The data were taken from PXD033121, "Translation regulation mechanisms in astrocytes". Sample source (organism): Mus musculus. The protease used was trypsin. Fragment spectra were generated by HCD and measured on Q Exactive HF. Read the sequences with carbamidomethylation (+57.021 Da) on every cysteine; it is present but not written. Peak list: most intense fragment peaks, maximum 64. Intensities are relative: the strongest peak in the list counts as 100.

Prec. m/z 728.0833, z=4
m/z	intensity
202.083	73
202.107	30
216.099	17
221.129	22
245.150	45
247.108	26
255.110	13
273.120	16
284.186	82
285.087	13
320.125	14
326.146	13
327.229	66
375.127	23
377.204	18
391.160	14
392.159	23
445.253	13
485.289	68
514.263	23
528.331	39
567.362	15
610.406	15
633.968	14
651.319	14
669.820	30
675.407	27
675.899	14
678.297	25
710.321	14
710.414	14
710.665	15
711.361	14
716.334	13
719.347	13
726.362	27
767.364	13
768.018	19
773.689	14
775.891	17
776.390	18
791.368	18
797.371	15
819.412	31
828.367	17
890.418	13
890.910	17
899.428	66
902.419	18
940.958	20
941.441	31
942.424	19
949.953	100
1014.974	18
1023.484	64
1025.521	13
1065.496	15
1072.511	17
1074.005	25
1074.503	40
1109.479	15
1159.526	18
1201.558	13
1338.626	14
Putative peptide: SNW(+3.99)EAGNTFTCSVLHEGLHNHHTEK (confidence 90%)
Mods: oxidation to kynurenine on W3
Mass error: +3.2 ppm
Share of listed intensity explained: 54%
Backbone bonds with an ion: 18 of 24
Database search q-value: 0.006
Measured neutral mass: 2908.304 Da
Annotation: b2 (202.083) | int(NT) (216.099) | int(GNT-H2O) (255.110) | int(GNT) (273.120) | int(W(+3.99)E) (320.125) | b3-NH3 (375.127) | y3 (377.204) | int(W(+3.99)EA) (391.160) | b3 (392.159) | y4 (514.263) | y5 (651.319) | y11^2+ (669.820) | y18^3+ (716.334) | y12^2+ (726.362) | y13^2+ (775.891) | y13^2+ M+1 (776.390) | y14^2+ (819.412) | y15-H2O^2+ (890.418) | y15-NH3^2+ (890.910) | y15^2+ (899.428) | y7 (902.419) | y16-H2O^2+ (940.958) | y24^3+ (941.441) | y16^2+ (949.953) | y17-NH3^2+ (1014.974) | y17^2+ (1023.484) | y18-NH3^2+ (1065.496) | y9 (1072.511) | y18^2+ (1074.005) | y18^2+ M+1 (1074.503) | y20^2+ (1159.526) | y10 (1201.558) | y11 (1338.626)